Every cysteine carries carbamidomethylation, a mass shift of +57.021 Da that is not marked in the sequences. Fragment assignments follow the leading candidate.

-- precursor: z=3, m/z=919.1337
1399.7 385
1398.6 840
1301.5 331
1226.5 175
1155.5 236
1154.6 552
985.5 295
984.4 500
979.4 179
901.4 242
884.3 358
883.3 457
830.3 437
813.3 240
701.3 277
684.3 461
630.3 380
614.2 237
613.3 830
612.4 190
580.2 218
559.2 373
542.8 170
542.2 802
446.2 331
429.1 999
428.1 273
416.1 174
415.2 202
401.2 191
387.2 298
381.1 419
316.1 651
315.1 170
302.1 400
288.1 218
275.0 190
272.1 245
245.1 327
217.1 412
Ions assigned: none made
Possible sequences: unidentified
Neutral mass: 2754.379 Da

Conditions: The peptides come from proteins digested with trypsin. The technique used to fragment the peptides was HCD. Fragment masses are of low resolution, good to about 0.5 m/z.